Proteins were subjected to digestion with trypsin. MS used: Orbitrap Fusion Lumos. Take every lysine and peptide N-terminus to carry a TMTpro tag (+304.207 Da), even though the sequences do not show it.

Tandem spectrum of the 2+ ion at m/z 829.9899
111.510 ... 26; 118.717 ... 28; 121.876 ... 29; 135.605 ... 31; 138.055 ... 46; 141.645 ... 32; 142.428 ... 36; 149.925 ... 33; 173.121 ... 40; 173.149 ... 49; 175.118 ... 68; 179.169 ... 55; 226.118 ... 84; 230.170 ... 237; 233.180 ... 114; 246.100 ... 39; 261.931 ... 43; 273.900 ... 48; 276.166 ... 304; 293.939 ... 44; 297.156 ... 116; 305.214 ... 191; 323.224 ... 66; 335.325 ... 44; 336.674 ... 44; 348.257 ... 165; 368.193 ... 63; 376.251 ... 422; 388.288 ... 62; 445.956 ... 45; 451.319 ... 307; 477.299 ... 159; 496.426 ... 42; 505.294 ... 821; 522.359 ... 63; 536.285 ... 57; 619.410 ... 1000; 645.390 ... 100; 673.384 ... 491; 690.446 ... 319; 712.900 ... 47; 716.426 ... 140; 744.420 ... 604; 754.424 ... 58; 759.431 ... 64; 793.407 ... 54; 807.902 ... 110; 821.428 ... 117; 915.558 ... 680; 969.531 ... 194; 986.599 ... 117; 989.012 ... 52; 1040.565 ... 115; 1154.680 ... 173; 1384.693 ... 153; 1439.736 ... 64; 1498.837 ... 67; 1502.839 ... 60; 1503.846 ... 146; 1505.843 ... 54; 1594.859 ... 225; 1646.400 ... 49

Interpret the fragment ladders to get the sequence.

The precursor is at m/z 829.9899, its charge is 2+, and its neutral mass is 1657.965 Da.

With water plus a proton (19.018) as the starting point, the y ladder from the C-terminus reads:
y1 451.319: +432.301 = K(+304.21)
y2 522.359: +71.040 = A
y3 619.410: +97.051 = P
y4 690.446: +71.036 = A
y6 915.558: +225.112 = perhaps P + Q (order unknown)
y7 986.599: +71.041 = A
y9 1154.680: +168.081 = perhaps A + P (order unknown)
Whole peptide (MH+) minus the last y ion: 504.29 = perhaps A + E, after taking off the terminal +304.21 (order unknown)

Start at 1.007 (a proton) and follow the b series from the N-terminus:
b1 376.251: +375.244 = A with the terminal +304.21
b2 505.294: +129.043 = E
b4 673.384: +168.090 = perhaps A + P (order unknown)
b5 744.420: +71.036 = A
b7 969.531: +225.111 = perhaps P + Q (order unknown)
b8 1040.565: +71.034 = A
Delta mass, final b ion to full peptide (MH+ minus water): 600.40 = a gap (residues unknown)

So far the sequence reads AE[168.090 Da]A[225.111 Da]APAK, with masses in place of the unread parts.

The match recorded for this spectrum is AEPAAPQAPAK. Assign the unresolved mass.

PA weighs 168.090, for the gap of 168.090.
PQ weighs 225.111, for the gap of 225.111.
The whole peptide comes to 1657.965 Da, against 1657.965 measured.

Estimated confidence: 99%
Peak identities: 226.118 is PQ internal | 297.156 is APQ internal | 305.214 is cleaved tag | 348.257 is a1 | 368.193 is AAPQ internal | 376.251 is b1 | 451.319 is y1 | 477.299 is a2 | 505.294 is b2 | 522.359 is y2 | 536.285 is PAAPQA internal | 619.410 is y3 | 645.390 is a4 | 673.384 is b4 | 690.446 is y4 | 716.426 is a5 | 744.420 is b5 | 915.558 is y6 | 969.531 is b7 | 986.599 is y7 | 1040.565 is b8 | 1154.680 is y9